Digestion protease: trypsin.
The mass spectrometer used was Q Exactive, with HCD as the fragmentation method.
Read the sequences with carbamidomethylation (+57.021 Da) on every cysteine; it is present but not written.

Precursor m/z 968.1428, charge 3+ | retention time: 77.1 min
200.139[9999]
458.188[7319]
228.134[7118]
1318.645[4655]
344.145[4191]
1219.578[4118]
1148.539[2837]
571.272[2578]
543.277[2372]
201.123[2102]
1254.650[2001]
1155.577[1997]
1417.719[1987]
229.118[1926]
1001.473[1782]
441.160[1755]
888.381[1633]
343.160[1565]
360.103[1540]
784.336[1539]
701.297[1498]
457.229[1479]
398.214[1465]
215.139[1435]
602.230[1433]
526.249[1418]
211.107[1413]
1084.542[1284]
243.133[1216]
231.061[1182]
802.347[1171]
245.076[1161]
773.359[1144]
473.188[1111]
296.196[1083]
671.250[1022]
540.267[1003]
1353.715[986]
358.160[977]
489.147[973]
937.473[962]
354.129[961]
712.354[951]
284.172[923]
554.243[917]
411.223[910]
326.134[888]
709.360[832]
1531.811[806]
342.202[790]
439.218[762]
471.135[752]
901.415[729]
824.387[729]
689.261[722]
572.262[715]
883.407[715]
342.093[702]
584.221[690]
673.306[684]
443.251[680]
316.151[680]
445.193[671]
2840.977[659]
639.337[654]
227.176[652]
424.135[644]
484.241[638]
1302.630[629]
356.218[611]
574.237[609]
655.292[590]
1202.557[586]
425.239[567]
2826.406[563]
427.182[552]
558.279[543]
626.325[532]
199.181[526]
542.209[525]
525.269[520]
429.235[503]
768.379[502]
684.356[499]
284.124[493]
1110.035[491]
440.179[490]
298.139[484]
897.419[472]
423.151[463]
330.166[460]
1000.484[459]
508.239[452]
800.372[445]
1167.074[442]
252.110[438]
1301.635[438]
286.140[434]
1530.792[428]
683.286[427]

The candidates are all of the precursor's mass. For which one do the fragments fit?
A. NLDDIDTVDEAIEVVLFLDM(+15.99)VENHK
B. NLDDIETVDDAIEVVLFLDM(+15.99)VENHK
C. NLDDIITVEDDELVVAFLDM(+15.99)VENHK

Option C.

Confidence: 99%
Peaks accounted for: {"284.172": "y2+", "398.214": "y3+", "626.325": "y5+", "773.359": "y6+", "888.381": "y7+", "1001.473": "y8+", "1148.539": "y9+", "1219.578": "y10+", "1318.645": "y11+", "1417.719": "y12+", "709.360": "y12++", "1530.792": "y13+", "1110.035": "y19++", "228.134": "b2+", "343.160": "b3+", "458.188": "b4+", "571.272": "b5+", "684.356": "b6+", "824.387": "y7-CH4SO+", "937.473": "y8-CH4SO+", "1084.542": "y9-CH4SO+", "1155.577": "y10-CH4SO+", "1202.557": "y10-NH3+", "1254.650": "y11-CH4SO+", "1353.715": "y12-CH4SO+", "211.107": "b2-NH3+", "326.134": "b3-NH3+", "440.179": "b4-H2O+", "441.160": "b4-NH3+", "554.243": "b5-NH3+", "768.379": "b7-NH3+", "200.139": "a2+", "543.277": "a5+", "199.181": "int(II-CO)", "201.123": "int(TV)", "215.139": "int(IT)", "227.176": "int(II)", "229.118": "int(LD)", "231.061": "int(DD)", "243.133": "int(EL)", "245.076": "int(ED)", "252.110": "int(NH)", "330.166": "int(TVE)", "342.093": "int(EDD-H2O)", "342.202": "int(DII)", "344.145": "int(LDD)", "358.160": "int(DEL)", "360.103": "int(EDD)", "443.251": "int(DIIT)", "445.193": "int(TVED)", "457.229": "int(LDDI)", "473.188": "int(DDEL)", "489.147": "int(EDDE)"}